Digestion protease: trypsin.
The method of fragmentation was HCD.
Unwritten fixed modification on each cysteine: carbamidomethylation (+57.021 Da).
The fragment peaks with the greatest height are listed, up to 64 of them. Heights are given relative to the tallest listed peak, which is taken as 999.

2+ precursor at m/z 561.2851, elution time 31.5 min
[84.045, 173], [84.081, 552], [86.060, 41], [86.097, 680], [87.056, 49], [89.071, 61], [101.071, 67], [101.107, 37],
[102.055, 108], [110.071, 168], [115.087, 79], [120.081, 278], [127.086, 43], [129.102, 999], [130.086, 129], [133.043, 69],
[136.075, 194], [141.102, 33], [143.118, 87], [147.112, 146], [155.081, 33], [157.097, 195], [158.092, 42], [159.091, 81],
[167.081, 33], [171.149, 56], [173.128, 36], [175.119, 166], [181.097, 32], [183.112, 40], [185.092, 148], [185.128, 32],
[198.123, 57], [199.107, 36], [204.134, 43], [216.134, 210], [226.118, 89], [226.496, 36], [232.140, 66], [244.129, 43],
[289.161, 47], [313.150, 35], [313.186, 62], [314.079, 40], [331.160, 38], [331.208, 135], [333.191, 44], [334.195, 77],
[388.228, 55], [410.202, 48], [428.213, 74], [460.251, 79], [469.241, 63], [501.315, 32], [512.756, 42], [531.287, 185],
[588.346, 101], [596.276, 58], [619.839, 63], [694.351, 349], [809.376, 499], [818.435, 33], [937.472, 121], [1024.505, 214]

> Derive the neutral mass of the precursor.
First m/z − 1.00728, then × 2: 1120.556 Da.

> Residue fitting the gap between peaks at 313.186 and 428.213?
The residue mass of aspartate (D) is 115.027, which matches the gap of 115.027.

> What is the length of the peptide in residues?
It contains 10 residues.

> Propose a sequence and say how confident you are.
PSKDYAEVGR (confidence 0.99)

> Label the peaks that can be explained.
175.12 = y1; 232.14 = y2; 331.21 = y3; 460.25 = y4; 531.29 = y5; 694.35 = y6; 809.38 = y7; 937.47 = y8; 469.24 = y8++; 1024.51 = y9; 512.76 = y9++; 185.09 = b2; 313.19 = b3; 428.21 = b4; 158.09 = y1-NH3; 167.08 = b2-H2O; 410.20 = b4-H2O; 157.10 = a2; 313.15 = internal SKD-H2O; 331.16 = internal SKD; 84.05 = E-H2O immonium; 84.08 = K-NH3 immonium; 101.11 = K immonium; 102.06 = E immonium; 136.08 = Y immonium

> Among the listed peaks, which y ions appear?
y1, y2, y3, y4, y5, y6, y7, y8 and y9.

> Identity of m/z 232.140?
m/z: 232.140 | Ion: y2 | Description: the last 2 residues (GR), charge 1+